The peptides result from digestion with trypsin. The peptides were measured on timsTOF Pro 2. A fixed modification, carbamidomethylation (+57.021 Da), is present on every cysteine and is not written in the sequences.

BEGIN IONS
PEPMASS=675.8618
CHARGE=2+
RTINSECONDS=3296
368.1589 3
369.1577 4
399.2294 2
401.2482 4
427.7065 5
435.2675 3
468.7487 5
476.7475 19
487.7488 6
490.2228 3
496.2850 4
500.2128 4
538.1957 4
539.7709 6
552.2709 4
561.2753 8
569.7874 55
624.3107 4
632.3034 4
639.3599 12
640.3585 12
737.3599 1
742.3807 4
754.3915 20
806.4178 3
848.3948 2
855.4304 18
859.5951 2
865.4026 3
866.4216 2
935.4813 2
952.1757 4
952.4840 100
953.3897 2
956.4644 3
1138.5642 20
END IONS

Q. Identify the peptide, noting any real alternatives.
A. VIWPTDGFIRF - 99%

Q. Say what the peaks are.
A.
952.4840 → y(8)
569.7874 → y(9)++
1138.5642 → y(9)
754.3915 → y(6)
476.7475 → y(8)++
855.4304 → y(7)
639.3599 → y(5)
561.2753 → y(9)-NH3++
496.2850 → b(4)
500.2128 → int. WPTD
435.2675 → y(3)
737.3599 → y(6)-NH3

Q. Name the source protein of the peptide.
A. Uncharacterized protein (31, Q9B090), residues 96 to 106.

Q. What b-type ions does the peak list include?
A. b4.

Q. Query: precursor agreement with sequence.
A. Theoretical m/z = 675.8639, thus error = -3.1 ppm.

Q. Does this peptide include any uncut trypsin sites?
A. 1 skipped, after R10.